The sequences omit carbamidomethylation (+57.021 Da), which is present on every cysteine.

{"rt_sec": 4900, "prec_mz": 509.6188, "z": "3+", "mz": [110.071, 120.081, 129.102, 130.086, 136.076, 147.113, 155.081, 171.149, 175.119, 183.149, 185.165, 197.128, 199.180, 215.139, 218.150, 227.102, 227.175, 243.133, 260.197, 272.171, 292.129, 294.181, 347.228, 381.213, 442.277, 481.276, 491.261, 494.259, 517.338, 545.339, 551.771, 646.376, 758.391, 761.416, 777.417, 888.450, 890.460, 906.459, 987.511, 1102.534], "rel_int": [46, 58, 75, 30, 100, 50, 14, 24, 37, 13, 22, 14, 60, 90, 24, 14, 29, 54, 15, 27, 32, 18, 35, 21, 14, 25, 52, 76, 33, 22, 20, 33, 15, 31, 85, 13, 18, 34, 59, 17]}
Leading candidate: LLVVDPETDERLK (secure)
Calculated mass: 1525.8352 Da; Precursor mass error: -0.4 ppm; Intensity explained: 36%; Observed mass: 1525.835 Da; Stretches of unproven order: T8-D9, E10-R11
Ions assigned: y8(2+) at 494.259; y1-H2O at 129.102; a2 at 199.180; y8 at 987.511; y1 at 147.113; y6 at 761.416; y1-NH3 at 130.086; b2 at 227.175; y4 at 545.339; y6(2+) at 381.213; y9(2+) at 551.771; y7 at 890.460; y9 at 1102.534; y2 at 260.197
Probable second peptide in the scan: LEMEGITVK/2 at m/z 510.27, with b2 at 243.133; y3 at 347.228; y5 at 517.338; y6 at 646.376; y7 at 777.417; y8 at 906.459

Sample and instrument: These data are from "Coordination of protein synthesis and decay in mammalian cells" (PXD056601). Material from Mus musculus was analysed. Protease: trypsin. Spectra from Orbitrap Exploris 480, fragmentation method HCD.